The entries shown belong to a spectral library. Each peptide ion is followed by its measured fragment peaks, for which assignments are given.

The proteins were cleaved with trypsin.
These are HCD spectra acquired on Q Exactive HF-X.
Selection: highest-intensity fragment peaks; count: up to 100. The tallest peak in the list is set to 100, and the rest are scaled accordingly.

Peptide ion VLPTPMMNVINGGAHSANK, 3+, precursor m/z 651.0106
[185.17, 100][a(2)] [770.88, 87][y(15)++]
[171.12, 55][int(PT-CO)] [199.11, 50][int(PT)]
[855.42, 44][y(9)] [213.16, 41][b(2)]
[514.25, 38] [968.50, 29][y(10)]
[237.14, 26] [623.41, 24]
[741.37, 23][y(8)] [209.14, 22]
[573.26, 22][int(PMMNV)] [869.93, 21][y(17)++]
[1065.60, 21] [762.37, 20][y(15)-NH3++]
[110.07, 18][imm. H] [229.10, 16][int(PM)]
[120.08, 15] [147.11, 14][y(1)]
[261.16, 14][y(2)] [656.83, 13][y(13)++]
[309.18, 13] [821.41, 13][y(16)++]
[129.10, 13][y(1)-H2O] [772.37, 12]
[201.11, 10][int(PM-CO)] [672.29, 10][int(PTPMMN)]
[1181.62, 10][y(12)] [419.23, 10][y(4)]
[474.19, 10][int(PMMN)] [332.20, 10]
[428.21, 9][y(9)++] [360.15, 8][int(PMM)]
[556.30, 8] [838.39, 8][y(9)-NH3]
[187.11, 8] [285.16, 8][int(ING)]
[708.34, 8] [1312.67, 7][y(13)]
[219.15, 7] [580.29, 7][y(17)+++]
[722.35, 7][y(14)++] [886.55, 7]
[931.96, 7] [684.36, 7]
[753.35, 7] [839.42, 7]
[952.50, 7] [228.14, 7][int(IN)]
[508.58, 6] [153.10, 6]
[1067.57, 6][y(11)] [861.42, 6][y(17)-NH3++]
[826.40, 6] [1182.60, 6]
[545.27, 6] [300.93, 6]
[246.09, 6][int(MN)] [427.20, 6][int(PTPM)]
[181.10, 6][int(PT-H2O)] [294.18, 6]
[136.08, 6] [761.88, 6][y(15)-H2O++]
[350.22, 6] [884.44, 5][b(8)]
[756.44, 5] [591.31, 5][y(12)++]
[234.15, 5] [484.75, 5][y(10)++]
[159.11, 5] [1313.65, 5]
[686.34, 5][int(PMMNVI)] [233.17, 5]
[713.83, 5][y(14)-NH3++] [371.19, 5][y(8)++]
[857.41, 5] [547.94, 5][y(16)+++]
[740.35, 5] [186.09, 5][int(AN)]
[130.09, 5][y(1)-NH3] [345.16, 5][int(MNV)]
[595.26, 5] [1164.63, 5]
[104.05, 5][imm. M] [201.13, 5]
[784.37, 4] [761.38, 4]
[951.47, 4][y(10)-NH3] [1068.56, 4]
[558.24, 4] [143.12, 4]
[783.38, 4] [655.27, 4]
[216.98, 4] [698.32, 4]
[627.33, 4][y(6)] [722.85, 4]
[685.35, 4] [754.33, 4]
Confidence: 99%

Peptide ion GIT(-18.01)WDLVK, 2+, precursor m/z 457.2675
[147.11, 100][y(1)] [130.09, 74][y(1)-NH3]
[129.10, 60][y(1)-H2O] [668.35, 45][b(6)]
[555.26, 39][b(5)] [143.12, 39][a(2)]
[771.41, 31] [229.12, 27][int(DL)]
[412.24, 25][a(4)] [474.30, 21][y(4)]
[246.18, 20][y(2)] [640.35, 19][a(6)]
[120.08, 16] [359.27, 15][y(3)]
[428.75, 14][y(7)++] [660.38, 14][y(5)]
[201.13, 14][int(DL-CO)] [767.41, 13][b(7)]
[187.15, 12] [498.24, 11][int(IT(-18.01)WD)]
[413.15, 10] [171.11, 10][b(2)]
[537.25, 10][b(5)-H2O] [386.21, 9]
[199.18, 9] [270.13, 9][int(T(-18.01)W)]
[258.15, 8] [828.44, 8]
[400.72, 8] [470.17, 8]
[526.23, 8] [414.72, 7]
[739.42, 7][a(7)] [185.17, 7][int(LV-CO)]
[609.31, 7] [654.33, 7]
[418.27, 7] [300.92, 7]
[743.41, 7][y(6)] [130.07, 6]
[244.17, 6] [800.44, 6]
[385.16, 6][int(T(-18.01)WD)] [200.14, 6]
[229.16, 6][y(2)-NH3] [225.10, 6]
[159.09, 6][imm. W] [344.17, 6]
[213.16, 6][int(LV)] [531.36, 5]
[191.12, 5] [228.14, 5]
[215.14, 5] [216.79, 5]
[175.12, 5] [628.41, 5]
[433.75, 5] [527.27, 5][a(5)]
[440.23, 4][b(4)] [685.38, 4]
[648.30, 4] [448.75, 4][precursor-NH3++]
[583.26, 4] [386.71, 4]
[417.48, 4] [650.34, 4][b(6)-H2O]
[227.18, 4] [254.15, 4][b(3)]
[157.14, 4] [727.38, 4]
[110.07, 4] [116.07, 4]
[538.24, 3] [398.23, 3]
[343.17, 3] [701.43, 3]
[271.18, 3] [466.29, 3]
[260.20, 3] [242.13, 3][int(T(-18.01)W-CO)]
[623.33, 3] [415.21, 3]
[136.08, 3] [480.30, 3]
[312.17, 3] [342.21, 3]
[173.13, 3] [298.12, 2]
[364.20, 2] [722.40, 2]
[213.13, 2] [597.31, 2]
[101.07, 2] [372.21, 2][y(6)++]
[286.14, 2] [197.13, 2][int(IT(-18.01))]
[231.14, 2] [611.33, 2]
[297.18, 2] [228.17, 2][y(2)-H2O]
Confidence: 90%